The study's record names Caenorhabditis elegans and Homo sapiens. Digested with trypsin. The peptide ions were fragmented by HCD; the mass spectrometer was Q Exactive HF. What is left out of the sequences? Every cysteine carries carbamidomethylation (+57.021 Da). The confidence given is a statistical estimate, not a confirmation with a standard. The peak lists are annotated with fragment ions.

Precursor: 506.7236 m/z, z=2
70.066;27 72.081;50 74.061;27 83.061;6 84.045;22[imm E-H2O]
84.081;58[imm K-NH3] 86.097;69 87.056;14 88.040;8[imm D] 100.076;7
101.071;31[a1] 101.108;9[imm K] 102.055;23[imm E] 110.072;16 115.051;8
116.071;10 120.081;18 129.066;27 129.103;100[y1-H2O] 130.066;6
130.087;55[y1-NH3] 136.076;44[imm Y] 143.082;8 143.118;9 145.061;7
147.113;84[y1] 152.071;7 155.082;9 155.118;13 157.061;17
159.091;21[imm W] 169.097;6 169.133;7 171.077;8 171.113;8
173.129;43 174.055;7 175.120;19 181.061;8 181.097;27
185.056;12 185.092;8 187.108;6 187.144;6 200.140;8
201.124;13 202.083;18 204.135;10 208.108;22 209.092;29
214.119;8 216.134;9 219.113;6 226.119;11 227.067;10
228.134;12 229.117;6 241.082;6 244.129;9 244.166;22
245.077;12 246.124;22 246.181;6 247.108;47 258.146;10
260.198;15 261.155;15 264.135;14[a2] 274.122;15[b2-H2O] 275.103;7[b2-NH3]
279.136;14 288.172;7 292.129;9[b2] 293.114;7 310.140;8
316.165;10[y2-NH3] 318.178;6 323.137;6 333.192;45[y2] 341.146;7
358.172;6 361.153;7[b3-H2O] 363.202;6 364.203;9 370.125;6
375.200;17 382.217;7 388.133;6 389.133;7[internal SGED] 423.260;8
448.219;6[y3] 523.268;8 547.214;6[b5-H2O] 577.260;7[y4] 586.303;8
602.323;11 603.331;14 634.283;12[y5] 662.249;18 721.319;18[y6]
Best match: QYSGEDWK (confidence 99%)
Theoretical neutral mass: 1011.4298 Da | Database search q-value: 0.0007 | From protein: Protein F37C4.5 (F37C4.5, O44400) | Position in protein: 251-258 | Taxon: Caenorhabditis elegans | Precursor neutral mass: 1011.433 Da | Residues whose order the peaks leave open: Q1-Y2